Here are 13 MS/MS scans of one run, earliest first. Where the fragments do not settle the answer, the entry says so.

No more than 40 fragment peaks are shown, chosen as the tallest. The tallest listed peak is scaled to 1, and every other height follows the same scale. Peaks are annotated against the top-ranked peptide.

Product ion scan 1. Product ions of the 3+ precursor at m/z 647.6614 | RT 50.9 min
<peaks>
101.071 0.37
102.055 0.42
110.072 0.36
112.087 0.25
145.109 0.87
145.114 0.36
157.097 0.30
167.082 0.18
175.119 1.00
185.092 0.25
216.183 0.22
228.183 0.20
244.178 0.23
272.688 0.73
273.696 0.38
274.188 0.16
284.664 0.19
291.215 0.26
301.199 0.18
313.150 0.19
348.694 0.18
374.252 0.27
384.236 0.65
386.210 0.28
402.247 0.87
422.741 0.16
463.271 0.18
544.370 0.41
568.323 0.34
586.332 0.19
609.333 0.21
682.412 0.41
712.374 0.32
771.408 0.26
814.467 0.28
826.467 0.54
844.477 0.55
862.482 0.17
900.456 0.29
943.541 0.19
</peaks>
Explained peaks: 101.071 (immonium Q) | 112.087 (immonium R-NH3) | 145.109 (whole tag) | 157.097 (internal VG) | 167.082 (internal SP-H2O) | 175.119 (y1) | 185.092 (internal SP) | 216.183 (a1) | 244.178 (b1) | 272.688 (y3^2) | 313.150 (internal PSQ) | 374.252 (a3) | 384.236 (b3-H2O) | 402.247 (b3) | 422.741 (y7-H3PO4^2) | 544.370 (y3) | 568.323 (b5-H2O) | 586.332 (b5) | 771.408 (b7) | 844.477 (y7-H3PO4) | 900.456 (b8) | 943.541 (y8-H3PO4)
Interpretation: [iTRAQ4plex]-VASPSQGQ[Deamidated]VGSS[Phospho]SPK[iTRAQ4plex]R (uncertain); or [iTRAQ4plex]-VASPSQGQVGSSS[Phospho]PK[iTRAQ4plex]R with an M+1 precursor (outside chance)

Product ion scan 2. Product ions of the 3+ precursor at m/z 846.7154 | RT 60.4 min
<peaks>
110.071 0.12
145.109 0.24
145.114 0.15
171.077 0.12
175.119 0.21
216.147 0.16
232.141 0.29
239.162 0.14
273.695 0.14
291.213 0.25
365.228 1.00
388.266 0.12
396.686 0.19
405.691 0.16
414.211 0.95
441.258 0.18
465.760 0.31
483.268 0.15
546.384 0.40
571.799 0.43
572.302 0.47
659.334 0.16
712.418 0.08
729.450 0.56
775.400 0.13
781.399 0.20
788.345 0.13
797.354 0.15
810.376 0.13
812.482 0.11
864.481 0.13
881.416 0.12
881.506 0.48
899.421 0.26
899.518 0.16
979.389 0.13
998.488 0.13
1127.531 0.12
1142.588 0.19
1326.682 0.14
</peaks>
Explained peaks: 145.109 (whole tag) | 175.119 (y1) | 232.141 (b1) | 414.211 (y5-NH3) | 899.421 (y10-H2O)
Interpretation: [iTRAQ4plex]-STAGS[Phospho]PPAAAGSGTGPAGSC[Carbamidomethyl]APAAGAGR with an M+2 precursor (outside chance)

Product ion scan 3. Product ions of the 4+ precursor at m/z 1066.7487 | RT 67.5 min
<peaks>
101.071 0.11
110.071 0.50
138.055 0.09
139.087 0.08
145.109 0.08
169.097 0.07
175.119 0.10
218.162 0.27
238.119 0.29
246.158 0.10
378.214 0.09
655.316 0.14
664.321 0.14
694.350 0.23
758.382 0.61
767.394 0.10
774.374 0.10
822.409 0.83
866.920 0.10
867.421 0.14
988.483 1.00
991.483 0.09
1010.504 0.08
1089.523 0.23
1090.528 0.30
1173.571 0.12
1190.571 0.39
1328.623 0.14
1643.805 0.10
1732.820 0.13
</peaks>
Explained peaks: 101.071 (immonium Q) | 110.071 (immonium H) | 145.109 (whole tag) | 169.097 (internal PA) | 175.119 (y1) | 218.162 (a1) | 246.158 (b1) | 655.316 (y12-H2O^2) | 664.321 (y12^2) | 694.350 (b11^2) | 758.382 (b12^2) | 822.409 (b13^2) | 866.920 (y17-H3PO4^2) | 867.421 (y17-H3PO4^2+i) | 988.483 (y9) | 991.483 (b17-H2O^2) | 1089.523 (y10) | 1090.528 (y10+i) | 1190.571 (y11) | 1643.805 (b13) | 1732.820 (y17-H3PO4)
Interpretation: [iTRAQ4plex]-TQSEESRPQSLQQPATSTTETPAS[Phospho]PAHTTPQTQNTSGR with an M+2 precursor (uncertain); or [iTRAQ4plex]-TQSEESRPQSLQQPATSTTET[Phospho]PASPAHTTPQTQNTSGR with an M+2 precursor (outside chance); or [iTRAQ4plex]-TQSEESRPQSLQQPATS[Phospho]TTETPASPAHTTPQTQNTSGR with an M+2 precursor (outside chance)

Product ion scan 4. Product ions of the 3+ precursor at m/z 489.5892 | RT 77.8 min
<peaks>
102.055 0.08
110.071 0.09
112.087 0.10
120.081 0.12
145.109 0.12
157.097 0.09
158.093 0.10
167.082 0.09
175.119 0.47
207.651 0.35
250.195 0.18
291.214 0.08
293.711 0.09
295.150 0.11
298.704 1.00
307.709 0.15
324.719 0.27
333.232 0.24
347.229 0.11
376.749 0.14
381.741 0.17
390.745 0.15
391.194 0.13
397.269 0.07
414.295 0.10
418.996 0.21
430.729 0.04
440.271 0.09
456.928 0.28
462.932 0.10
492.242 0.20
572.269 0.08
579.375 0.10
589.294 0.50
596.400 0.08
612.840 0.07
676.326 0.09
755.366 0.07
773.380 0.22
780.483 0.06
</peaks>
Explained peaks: 112.087 (immonium R-NH3) | 145.109 (whole tag) | 158.093 (y1-NH3) | 175.119 (y1) | 207.651 (b2^2) | 298.704 (b4-H3PO4^2) | 347.229 (b5-H3PO4^2) | 390.745 (b6-H3PO4^2) | 397.269 (b2-NH3) | 414.295 (b2) | 430.729 (b6-H2O^2) | 596.400 (b4-H3PO4) | 755.366 (y7-NH3) | 780.483 (b6-H3PO4)
Interpretation: [iTRAQ4plex]-LRLS[Phospho]PSPTSQR with an M+1 precursor (outside chance); or [iTRAQ4plex]-LRLSPSPT[Phospho]SQ[Deamidated]R (outside chance)

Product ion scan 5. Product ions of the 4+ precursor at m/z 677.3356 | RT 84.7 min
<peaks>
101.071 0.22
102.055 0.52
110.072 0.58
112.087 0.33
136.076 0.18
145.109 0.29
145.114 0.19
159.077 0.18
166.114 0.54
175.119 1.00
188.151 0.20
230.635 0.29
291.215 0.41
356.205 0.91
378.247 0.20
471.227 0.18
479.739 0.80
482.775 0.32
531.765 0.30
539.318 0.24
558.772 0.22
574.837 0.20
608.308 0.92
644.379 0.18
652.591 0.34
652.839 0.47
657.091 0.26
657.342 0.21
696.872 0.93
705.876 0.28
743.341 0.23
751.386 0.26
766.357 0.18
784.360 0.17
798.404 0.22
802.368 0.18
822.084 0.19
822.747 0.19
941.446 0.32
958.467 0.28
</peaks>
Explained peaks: 101.071 (immonium Q) | 102.055 (immonium E) | 112.087 (immonium R-NH3) | 145.109 (whole tag) | 159.077 (internal GT) | 166.114 (y2^2) | 175.119 (y1) | 188.151 (a1) | 230.635 (y3^2) | 356.205 (b3-H3PO4) | 471.227 (y9-NH3^2) | 479.739 (y9^2) | 482.775 (b9-H3PO4^2) | 531.765 (b9^2) | 539.318 (b10-H3PO4^2) | 558.772 (y11^2) | 574.837 (b11-H3PO4^2) | 608.308 (y12^2) | 652.591 (parent-H3PO4^4) | 652.839 (parent-H3PO4^4+i) | 696.872 (b13-H3PO4^2) | 743.341 (y7-NH3) | 751.386 (y22^3) | 941.446 (y9-NH3) | 958.467 (y9)
Interpretation: [iTRAQ4plex]-AAS[Phospho]PVRGAQLAEDVGTPTGGGEERR with an M+1 precursor (probable)

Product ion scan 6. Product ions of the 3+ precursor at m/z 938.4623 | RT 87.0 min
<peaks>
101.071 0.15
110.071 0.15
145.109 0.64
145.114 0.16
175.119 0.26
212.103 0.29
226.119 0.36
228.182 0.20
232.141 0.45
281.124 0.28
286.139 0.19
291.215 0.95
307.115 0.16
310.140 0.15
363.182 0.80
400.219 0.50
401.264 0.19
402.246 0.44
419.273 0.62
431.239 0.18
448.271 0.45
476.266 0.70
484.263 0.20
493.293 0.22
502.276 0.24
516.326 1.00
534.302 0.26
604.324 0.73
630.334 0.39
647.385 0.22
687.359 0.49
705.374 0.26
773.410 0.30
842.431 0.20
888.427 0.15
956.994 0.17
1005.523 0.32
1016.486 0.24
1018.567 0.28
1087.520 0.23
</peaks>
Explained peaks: 101.071 (immonium Q) | 145.109 (whole tag) | 226.119 (internal PQ) | 232.141 (b1) | 291.215 (y1) | 310.140 (internal PPD) | 363.182 (b2) | 401.264 (y2-H2O) | 402.246 (y2-NH3) | 419.273 (y2) | 448.271 (a3) | 476.266 (b3) | 516.326 (y3) | 604.324 (b4) | 687.359 (b5-H2O) | 705.374 (b5) | 773.410 (y5) | 842.431 (y6-H3PO4) | 956.994 (y15-H3PO4^2) | 1005.523 (y16-H3PO4^2)
Interpretation: [iTRAQ4plex]-SMLQTPPDQNLSGSK[iTRAQ4plex]S[Phospho]PC[Carbamidomethyl]PQK[iTRAQ4plex] with an M+1 precursor (probable); or [iTRAQ4plex]-SMLQTPPDQNLSGS[Phospho]K[iTRAQ4plex]SPC[Carbamidomethyl]PQK[iTRAQ4plex] with an M+1 precursor (outside chance)

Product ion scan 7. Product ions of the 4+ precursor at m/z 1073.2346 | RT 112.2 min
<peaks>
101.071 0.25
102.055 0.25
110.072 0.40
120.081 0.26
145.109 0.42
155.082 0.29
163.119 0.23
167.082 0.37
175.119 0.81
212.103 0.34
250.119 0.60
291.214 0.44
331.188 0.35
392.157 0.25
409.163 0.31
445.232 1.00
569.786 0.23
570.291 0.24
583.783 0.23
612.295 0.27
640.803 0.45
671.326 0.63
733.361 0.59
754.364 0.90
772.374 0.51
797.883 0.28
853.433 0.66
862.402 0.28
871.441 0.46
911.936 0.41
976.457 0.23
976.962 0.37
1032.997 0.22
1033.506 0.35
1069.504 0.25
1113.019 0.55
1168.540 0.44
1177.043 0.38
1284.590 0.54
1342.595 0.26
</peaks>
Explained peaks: 101.071 (immonium Q) | 102.055 (immonium E) | 110.072 (immonium H) | 145.109 (whole tag) | 155.082 (internal PG) | 175.119 (y1) | 212.103 (internal NP) | 331.188 (b1) | 445.232 (b2) | 671.326 (b4) | 733.361 (y12^2) | 754.364 (b5-H2O) | 772.374 (b5) | 797.883 (y13^2) | 853.433 (b6-H2O) | 862.402 (y14^2) | 871.441 (b6) | 911.936 (y15^2) | 976.457 (y16^2) | 976.962 (y16^2+i) | 1032.997 (y17^2) | 1033.506 (y17^2+i) | 1069.504 (b8-H3PO4) | 1113.019 (y18^2) | 1168.540 (y19-NH3^2) | 1177.043 (y19^2) | 1284.590 (y21^2)
Interpretation: [iTRAQ4plex]-WNPETVES[Phospho]PGGVEDSQQC[Carbamidomethyl]LEVEEGPEREQHQESLR with an M+1 precursor (probable)

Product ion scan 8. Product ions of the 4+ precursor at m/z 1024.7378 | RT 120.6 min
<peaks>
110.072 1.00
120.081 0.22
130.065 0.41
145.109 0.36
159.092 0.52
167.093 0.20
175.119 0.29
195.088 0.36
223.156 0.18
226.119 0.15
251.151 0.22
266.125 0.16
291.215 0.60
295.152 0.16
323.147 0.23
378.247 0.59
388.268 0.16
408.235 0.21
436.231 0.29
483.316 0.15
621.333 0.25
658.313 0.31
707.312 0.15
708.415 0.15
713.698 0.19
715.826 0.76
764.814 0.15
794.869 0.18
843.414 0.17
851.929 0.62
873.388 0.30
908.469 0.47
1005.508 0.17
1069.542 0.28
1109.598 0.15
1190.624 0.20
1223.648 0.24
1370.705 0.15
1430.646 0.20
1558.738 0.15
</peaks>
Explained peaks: 110.072 (immonium H) | 120.081 (immonium F) | 145.109 (whole tag) | 159.092 (immonium W) | 167.093 (internal GH-CO) | 195.088 (internal GH) | 223.156 (internal HL-CO) | 251.151 (internal HL) | 266.125 (internal AGH) | 291.215 (y1) | 323.147 (internal GAGH) | 378.247 (y2) | 483.316 (b3-H3PO4) | 621.333 (y4) | 658.313 (b10-H3PO4^2) | 715.826 (b11-H3PO4^2) | 764.814 (b11^2) | 843.414 (y13-NH3^2) | 851.929 (y13^2) | 873.388 (b13-H3PO4^2) | 908.469 (y14^2) | 1005.508 (y16^2) | 1069.542 (y18^2) | 1109.598 (y7) | 1223.648 (y8) | 1370.705 (y9) | 1430.646 (b11-H3PO4)
Interpretation: [iTRAQ4plex]-RLS[Phospho]ENNC[Carbamidomethyl]SLDDWEIGAGHLSSSAFNSEK[iTRAQ4plex]NESK[iTRAQ4plex] with an M+2 precursor (uncertain); or [iTRAQ4plex]-RLSENNC[Carbamidomethyl]S[Phospho]LDDWEIGAGHLSSSAFNSEK[iTRAQ4plex]NESK[iTRAQ4plex] with an M+2 precursor (outside chance)

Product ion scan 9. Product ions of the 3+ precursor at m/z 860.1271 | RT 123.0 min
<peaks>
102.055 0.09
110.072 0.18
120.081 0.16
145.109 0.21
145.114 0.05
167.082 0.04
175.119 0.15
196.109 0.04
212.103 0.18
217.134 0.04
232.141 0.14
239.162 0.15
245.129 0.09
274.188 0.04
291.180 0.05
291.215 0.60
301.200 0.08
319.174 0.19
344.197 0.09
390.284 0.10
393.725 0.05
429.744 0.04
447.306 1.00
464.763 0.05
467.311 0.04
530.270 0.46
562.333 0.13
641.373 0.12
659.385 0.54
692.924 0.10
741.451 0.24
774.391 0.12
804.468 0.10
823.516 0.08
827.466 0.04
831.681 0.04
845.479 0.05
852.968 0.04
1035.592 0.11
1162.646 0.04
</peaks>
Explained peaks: 120.081 (immonium F) | 145.109 (whole tag) | 212.103 (internal PN) | 217.134 (internal PF-CO) | 232.141 (b1) | 245.129 (internal PF) | 274.188 (y1-NH3) | 291.180 (a2) | 291.215 (y1) | 319.174 (b2) | 344.197 (internal PFV) | 390.284 (y2) | 447.306 (y3) | 467.311 (internal PPK[iTRAQ4plex]) | 530.270 (b4) | 562.333 (y4) | 659.385 (y5) | 774.391 (b6) | 804.468 (y14-H3PO4^2) | 827.466 (b14^2)
Interpretation: [iTRAQ4plex]-SSPNPFVGSPPK[iTRAQ4plex]GLS[Phospho]VPN[Deamidated]GVK[iTRAQ4plex] (probable)

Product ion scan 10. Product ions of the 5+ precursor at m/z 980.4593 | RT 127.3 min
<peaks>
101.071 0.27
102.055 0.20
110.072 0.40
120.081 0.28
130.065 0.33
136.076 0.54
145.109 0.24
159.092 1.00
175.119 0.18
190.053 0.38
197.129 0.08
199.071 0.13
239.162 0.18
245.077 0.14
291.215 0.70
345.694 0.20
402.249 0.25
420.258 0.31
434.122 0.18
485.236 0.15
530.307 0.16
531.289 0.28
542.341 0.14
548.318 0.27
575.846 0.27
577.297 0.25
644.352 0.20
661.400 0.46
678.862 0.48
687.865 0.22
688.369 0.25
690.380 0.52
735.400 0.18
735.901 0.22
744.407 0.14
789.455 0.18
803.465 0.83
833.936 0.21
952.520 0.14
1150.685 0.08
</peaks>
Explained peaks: 101.071 (immonium Q) | 102.055 (immonium E) | 110.072 (immonium H) | 136.076 (immonium Y) | 145.109 (whole tag) | 159.092 (immonium W) | 245.077 (internal DE) | 291.215 (y1) | 345.694 (b5^2) | 402.249 (y2-H2O) | 420.258 (y2) | 485.236 (internal PTGTQ) | 530.307 (y3-H2O) | 531.289 (y3-NH3) | 548.318 (y3) | 577.297 (b4) | 644.352 (b11^2) | 661.400 (y4) | 678.862 (b12-H2O^2) | 687.865 (b12^2) | 688.369 (b12^2+i) | 690.380 (b5) | 735.400 (b13-H2O^2) | 735.901 (b13-NH3^2) | 744.407 (b13^2) | 789.455 (y5) | 803.465 (b6) | 952.520 (y6)
Interpretation: [iTRAQ4plex]-THGHLIPTGTQSLWVGNS[Phospho]DEDEEQEEK[iTRAQ4plex]NEEWYQLQEK[iTRAQ4plex] with an M+2 precursor (uncertain); or [iTRAQ4plex]-THGHLIPTGTQS[Phospho]LWVGNSDEDEEQEEK[iTRAQ4plex]NEEWYQLQEK[iTRAQ4plex] with an M+2 precursor (outside chance); or [iTRAQ4plex]-THGHLIPTGTQSLWVGN[Deamidated]S[Phospho]DEDEEQEEK[iTRAQ4plex]NEEWYQLQEK[iTRAQ4plex] with an M+1 precursor (outside chance); or [iTRAQ4plex]-THGHLIPTGTQSLWVGNS[Phospho]DEDEEQEEK[iTRAQ4plex]N[Deamidated]EEWYQLQEK[iTRAQ4plex] with an M+1 precursor (outside chance)

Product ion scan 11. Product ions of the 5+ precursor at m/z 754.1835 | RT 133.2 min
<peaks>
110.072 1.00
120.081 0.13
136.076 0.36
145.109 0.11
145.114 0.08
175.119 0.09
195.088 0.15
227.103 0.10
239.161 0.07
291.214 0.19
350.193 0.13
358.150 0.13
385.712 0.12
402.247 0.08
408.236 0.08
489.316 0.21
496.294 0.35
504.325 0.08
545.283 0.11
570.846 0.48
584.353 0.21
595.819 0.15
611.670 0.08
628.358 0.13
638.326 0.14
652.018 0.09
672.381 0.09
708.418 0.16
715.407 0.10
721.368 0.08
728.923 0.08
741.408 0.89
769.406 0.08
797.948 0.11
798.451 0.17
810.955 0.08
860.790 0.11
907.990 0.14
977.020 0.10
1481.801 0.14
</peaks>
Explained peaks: no assignments
Interpretation: unidentified

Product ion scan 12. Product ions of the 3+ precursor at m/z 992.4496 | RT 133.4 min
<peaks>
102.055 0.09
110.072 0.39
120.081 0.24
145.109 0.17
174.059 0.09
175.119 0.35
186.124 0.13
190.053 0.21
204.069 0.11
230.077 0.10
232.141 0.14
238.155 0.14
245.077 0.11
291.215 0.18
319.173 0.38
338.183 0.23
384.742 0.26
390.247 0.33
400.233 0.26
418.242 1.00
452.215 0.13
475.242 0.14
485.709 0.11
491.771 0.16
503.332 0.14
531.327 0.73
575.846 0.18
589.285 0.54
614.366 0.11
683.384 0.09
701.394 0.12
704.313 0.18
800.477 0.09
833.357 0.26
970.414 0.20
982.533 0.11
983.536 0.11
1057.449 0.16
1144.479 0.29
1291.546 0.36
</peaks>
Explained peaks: 102.055 (immonium E) | 110.072 (immonium H) | 120.081 (immonium F) | 145.109 (whole tag) | 175.119 (y1) | 230.077 (internal DN) | 232.141 (b1) | 245.077 (internal ED) | 319.173 (b2) | 338.183 (y2) | 390.247 (a3) | 400.233 (b3-H2O) | 418.242 (b3) | 475.242 (y3) | 485.709 (y7^2) | 503.332 (a4) | 531.327 (b4) | 589.285 (y4) | 614.366 (b5-H2O) | 701.394 (b6-H3PO4) | 704.313 (y5) | 833.357 (y6) | 970.414 (y7) | 1057.449 (y8) | 1144.479 (y9) | 1291.546 (y10)
Interpretation: [iTRAQ4plex]-SSVITS[Phospho]LEGLGSDNVFSSHEDNHYR with an M+1 precursor (uncertain); or [iTRAQ4plex]-SSVIT[Phospho]SLEGLGSDNVFSSHEDNHYR with an M+1 precursor (outside chance)

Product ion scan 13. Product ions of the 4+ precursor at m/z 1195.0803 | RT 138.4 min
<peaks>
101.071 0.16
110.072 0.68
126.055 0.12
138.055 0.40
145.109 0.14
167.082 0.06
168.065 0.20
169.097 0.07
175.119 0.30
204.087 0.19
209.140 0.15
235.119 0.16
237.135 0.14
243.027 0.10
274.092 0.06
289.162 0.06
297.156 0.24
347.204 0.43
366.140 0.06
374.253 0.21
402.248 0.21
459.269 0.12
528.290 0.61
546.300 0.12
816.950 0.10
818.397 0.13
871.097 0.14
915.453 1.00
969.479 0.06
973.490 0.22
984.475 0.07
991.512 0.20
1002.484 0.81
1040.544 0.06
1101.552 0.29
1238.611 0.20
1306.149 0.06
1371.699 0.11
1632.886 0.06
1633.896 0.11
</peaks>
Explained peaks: no assignments
Interpretation: unknown

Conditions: The material is from Mus musculus. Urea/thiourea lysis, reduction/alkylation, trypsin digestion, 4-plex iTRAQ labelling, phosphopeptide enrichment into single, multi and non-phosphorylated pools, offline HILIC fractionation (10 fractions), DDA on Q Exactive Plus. Protein cleavage by trypsin.